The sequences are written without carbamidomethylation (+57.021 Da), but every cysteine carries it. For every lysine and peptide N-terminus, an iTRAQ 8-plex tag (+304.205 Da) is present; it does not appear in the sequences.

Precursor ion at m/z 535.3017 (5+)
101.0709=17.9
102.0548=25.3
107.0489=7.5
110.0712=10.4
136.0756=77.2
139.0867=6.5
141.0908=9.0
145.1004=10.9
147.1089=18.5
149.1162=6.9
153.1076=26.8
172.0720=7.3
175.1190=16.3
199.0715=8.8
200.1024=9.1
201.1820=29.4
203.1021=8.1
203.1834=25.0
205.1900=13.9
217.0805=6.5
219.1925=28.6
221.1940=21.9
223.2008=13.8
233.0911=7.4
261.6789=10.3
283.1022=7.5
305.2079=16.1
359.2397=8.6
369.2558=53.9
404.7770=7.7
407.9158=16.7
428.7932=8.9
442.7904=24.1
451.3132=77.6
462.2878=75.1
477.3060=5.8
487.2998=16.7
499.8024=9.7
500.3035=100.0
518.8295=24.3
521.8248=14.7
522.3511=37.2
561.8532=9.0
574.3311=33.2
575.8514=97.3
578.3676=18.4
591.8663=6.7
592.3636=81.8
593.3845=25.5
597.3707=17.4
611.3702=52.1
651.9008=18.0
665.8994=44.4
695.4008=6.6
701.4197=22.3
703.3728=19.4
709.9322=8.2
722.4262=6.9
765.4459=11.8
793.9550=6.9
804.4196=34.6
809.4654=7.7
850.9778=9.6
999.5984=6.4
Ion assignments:
* 451.3132 = y(1)
* 522.3511 = y(2)
* 261.6789 = y(2)^2+
* 593.3845 = y(3)
* 722.4262 = y(4)
* 809.4654 = y(5)
* 369.2558 = b(1)^2+
* 442.7904 = b(2)^2+
* 999.5984 = b(3)
* 500.3035 = b(3)^2+
* 592.3636 = b(5)^2+
* 665.8994 = b(6)^2+
* 701.4197 = b(7)^2+
* 765.4459 = b(8)^2+
* 793.9550 = b(9)^2+
* 850.9778 = b(10)^2+
* 172.0720 = internal-GN
* 199.0715 = internal-SE-H2O
* 200.1024 = internal-AQ
* 217.0805 = internal-SE
* 101.0709 = immonium Q
* 102.0548 = immonium E
* 136.0756 = immonium Y
* 305.2079 = intact tag
Peptide matches:
#1 KFN[+0.9840]ALFAQGNYSEAAK, 99%
Modified residues: deamidation on N3 | Monoisotopic mass: 2671.4738 Da | Precursor mass error: -0.6 ppm | Bond coverage: 14 of 15 | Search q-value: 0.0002 | Observed mass: 2671.472 Da | Order taken from the database: A4-L5

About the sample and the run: This sample is of Capra hircus origin. The sample: strain: Anhui white goat; material: ovary; itraq mix: prepubertal and pubertal ovaries. Proteins were proteolysed with trypsin. Spectrometer: Q Exactive HF.